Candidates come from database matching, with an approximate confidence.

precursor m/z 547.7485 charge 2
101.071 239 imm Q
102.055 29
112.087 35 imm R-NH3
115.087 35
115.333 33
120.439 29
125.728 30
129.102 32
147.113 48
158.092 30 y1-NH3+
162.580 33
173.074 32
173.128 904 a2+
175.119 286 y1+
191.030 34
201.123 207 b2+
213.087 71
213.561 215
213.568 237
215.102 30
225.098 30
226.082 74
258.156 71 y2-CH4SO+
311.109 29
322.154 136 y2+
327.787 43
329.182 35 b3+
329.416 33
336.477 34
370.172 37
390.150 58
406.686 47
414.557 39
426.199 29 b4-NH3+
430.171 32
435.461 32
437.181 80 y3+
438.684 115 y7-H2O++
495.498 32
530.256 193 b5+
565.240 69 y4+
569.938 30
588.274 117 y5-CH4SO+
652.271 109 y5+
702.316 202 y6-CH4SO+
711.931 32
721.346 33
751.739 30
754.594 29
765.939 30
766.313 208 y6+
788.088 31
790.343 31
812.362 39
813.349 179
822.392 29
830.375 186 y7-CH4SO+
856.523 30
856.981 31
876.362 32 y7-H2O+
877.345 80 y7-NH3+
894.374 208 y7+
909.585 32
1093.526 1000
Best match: SIQNSQDM(ox)R
Confidence in the match: confident, 99%
Formula: C41H71N15O18S
Error: +0.2 ppm
Explained intensity: 54%
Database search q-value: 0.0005
Measured neutral mass: 1093.482 Da
Termini: one end was not made by the enzyme

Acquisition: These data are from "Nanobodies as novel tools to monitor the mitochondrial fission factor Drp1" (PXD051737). This one is from Homo sapiens. The sample: strain: U2OS; material: cell lysate pull-down (bound fraction); extract: nanotrap immunoprecipitation. Digestion of the proteins employed trypsin. Source instrument: Q Exactive HF. Charge deconvolution was applied to those fragments whose charge was readable.